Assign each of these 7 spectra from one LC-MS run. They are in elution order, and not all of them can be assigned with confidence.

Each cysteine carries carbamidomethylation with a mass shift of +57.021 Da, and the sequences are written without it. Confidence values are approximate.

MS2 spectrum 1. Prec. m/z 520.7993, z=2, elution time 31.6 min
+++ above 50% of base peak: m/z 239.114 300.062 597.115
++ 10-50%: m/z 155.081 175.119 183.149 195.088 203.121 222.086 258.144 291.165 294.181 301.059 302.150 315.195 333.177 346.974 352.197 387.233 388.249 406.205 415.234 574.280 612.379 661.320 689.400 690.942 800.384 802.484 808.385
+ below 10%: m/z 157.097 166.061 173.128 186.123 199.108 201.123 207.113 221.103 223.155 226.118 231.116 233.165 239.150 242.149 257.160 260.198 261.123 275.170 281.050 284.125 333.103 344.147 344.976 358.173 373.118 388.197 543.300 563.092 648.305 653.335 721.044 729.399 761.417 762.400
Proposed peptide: THLPGFIQK [0.45]; alternatively something else [0.55]
Fragment annotation:
- 275.170: y2
- 388.249: y3
- 689.400: y6
- 802.484: y7
- 239.114: b2
- 352.197: b3
- 653.335: b6
- 257.160: y2-H2O
- 258.144: y2-NH3
- 221.103: b2-H2O
- 302.150: internal PGF
- 415.234: internal LPGF

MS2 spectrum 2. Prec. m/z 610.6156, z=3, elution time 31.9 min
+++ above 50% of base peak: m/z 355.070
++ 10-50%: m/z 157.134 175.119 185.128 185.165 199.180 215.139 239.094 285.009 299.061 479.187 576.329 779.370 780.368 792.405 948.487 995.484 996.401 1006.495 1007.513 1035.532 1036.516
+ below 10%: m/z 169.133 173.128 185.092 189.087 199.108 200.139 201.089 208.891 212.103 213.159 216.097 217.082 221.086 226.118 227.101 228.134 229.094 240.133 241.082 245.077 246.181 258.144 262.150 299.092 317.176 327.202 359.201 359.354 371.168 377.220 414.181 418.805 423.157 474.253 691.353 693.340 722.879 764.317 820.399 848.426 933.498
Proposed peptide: GTQEDTYSGVTDCIRK [0.85]; alternatively something else [0.15]
Calculated monoisotopic mass: 1828.8261 Da | Share of listed intensity explained: 12%
Fragment annotation:
- 576.329: y4
- 691.353: y5
- 792.405: y6
- 948.487: y8
- 1035.532: y9
- 200.139: y3-NH3²⁺

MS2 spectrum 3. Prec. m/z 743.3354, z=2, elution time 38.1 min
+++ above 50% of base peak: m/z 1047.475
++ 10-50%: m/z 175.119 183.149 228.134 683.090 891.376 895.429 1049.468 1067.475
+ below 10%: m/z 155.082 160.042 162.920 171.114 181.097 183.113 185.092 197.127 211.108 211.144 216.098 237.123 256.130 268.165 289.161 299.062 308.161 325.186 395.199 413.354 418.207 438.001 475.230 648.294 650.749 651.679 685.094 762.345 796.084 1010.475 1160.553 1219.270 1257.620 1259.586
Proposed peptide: GPTYGDGSENLYGR [0.80]; alternatively something else [0.20]
Fragment annotation:
- 175.119: y1
- 895.429: y8
- 1067.475: y10
- 155.082: b2
- 256.130: b3
- 1049.468: y10-H2O
- 228.134: a3

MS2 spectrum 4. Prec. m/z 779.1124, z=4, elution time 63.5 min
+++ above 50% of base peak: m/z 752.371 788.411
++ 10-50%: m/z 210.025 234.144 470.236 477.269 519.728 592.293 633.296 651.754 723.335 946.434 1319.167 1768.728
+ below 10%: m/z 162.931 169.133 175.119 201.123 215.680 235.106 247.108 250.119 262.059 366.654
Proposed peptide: FSSGDKTYQVEKADNFEYTDPVDGSVSK [0.60]; alternatively something else [0.40]
Fragment annotation:
- 234.144: y2
- 477.269: y5
- 592.293: y6
- 788.411: y8
- 235.106: b2
- 723.335: b7

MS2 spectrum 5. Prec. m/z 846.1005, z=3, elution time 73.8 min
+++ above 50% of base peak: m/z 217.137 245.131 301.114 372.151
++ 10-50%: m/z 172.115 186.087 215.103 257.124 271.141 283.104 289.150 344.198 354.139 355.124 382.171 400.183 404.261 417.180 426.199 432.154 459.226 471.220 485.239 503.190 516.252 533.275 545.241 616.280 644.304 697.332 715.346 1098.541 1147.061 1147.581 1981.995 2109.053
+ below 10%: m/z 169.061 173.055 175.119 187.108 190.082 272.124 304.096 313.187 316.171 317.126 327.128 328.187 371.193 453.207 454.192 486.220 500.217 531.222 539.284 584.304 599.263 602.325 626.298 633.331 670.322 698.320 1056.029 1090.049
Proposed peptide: none found

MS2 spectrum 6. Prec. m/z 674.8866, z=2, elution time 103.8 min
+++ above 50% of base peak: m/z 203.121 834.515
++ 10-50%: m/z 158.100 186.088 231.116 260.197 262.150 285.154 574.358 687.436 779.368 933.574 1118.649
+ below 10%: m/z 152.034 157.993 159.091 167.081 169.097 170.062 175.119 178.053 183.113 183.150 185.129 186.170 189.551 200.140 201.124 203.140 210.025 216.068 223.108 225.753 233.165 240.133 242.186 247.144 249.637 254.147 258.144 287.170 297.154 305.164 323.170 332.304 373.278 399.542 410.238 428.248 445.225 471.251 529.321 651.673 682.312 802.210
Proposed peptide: MVGQVFLGGSILK [0.95]
Calculated monoisotopic mass: 1347.7584 Da | Share of listed intensity explained: 64%
Fragment annotation:
- 260.197: y2
- 373.278: y3
- 574.358: y6
- 687.436: y7
- 834.515: y8
- 933.574: y9
- 1118.649: y11
- 231.116: b2
- 242.186: y2-H2O
- 203.121: a2
- 183.113: internal SI-H2O
- 186.088: internal GQ
- 201.124: internal SI
- 240.133: internal GSI-H2O
- 247.144: internal VF
- 258.144: internal GSI
- 285.154: internal VGQ

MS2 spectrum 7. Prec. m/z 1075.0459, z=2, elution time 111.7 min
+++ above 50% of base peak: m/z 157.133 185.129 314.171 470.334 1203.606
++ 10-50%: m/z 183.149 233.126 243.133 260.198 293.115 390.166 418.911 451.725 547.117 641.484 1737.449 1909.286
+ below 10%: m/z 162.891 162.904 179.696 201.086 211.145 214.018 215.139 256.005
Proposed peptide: AIEIYEQVGTNTMDNPLLK [0.90]
Calculated monoisotopic mass: 2148.0773 Da | Share of listed intensity explained: 70%
Fragment annotation:
- 260.198: y2
- 470.334: y4
- 1203.606: y11
- 185.129: b2
- 314.171: b3
- 157.133: a2
- 183.149: internal PL-CO
- 211.145: internal PL
- 215.139: internal IE-CO
- 243.133: internal IE
- 293.115: internal YE

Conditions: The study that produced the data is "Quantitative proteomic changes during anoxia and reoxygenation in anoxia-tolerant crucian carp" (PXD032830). Sample details: organism: Carassius carassius. The sample was digested using trypsin. The measurements were made on Q Exactive.